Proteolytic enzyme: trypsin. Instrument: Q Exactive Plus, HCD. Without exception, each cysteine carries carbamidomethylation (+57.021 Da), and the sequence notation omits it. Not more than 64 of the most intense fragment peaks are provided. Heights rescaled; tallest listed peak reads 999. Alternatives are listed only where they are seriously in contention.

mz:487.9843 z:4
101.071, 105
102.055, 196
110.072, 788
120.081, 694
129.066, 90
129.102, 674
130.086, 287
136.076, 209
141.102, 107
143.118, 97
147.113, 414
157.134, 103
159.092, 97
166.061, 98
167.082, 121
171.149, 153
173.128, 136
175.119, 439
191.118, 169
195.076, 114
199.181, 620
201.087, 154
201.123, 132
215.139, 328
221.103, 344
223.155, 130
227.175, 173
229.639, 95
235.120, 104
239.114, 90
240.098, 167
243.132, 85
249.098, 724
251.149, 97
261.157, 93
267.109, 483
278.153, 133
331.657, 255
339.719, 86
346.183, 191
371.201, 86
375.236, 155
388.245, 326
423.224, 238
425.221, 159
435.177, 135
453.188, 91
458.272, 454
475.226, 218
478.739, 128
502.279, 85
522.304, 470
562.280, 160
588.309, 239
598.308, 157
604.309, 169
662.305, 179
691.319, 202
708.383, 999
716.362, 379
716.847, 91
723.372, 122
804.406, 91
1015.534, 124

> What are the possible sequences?
LEQM[Oxidation]PSKEDAIEHFMK, probability 0.99

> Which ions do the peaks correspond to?
immonium Q: 101.071
immonium E: 102.055
immonium H: 110.072
immonium F: 120.081
y1-H2O: 129.102
y1-NH3: 130.086
y1: 147.113
a2: 215.139
b2: 243.132
y2: 278.153
y3: 425.221
y4: 562.280
y5: 691.319
y6: 804.406

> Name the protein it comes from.
Poly [ADP-ribose] polymerase 1 (PARP1, P09874), residues 601 to 616.

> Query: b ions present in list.
b2.

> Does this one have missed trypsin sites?
1, namely after K7.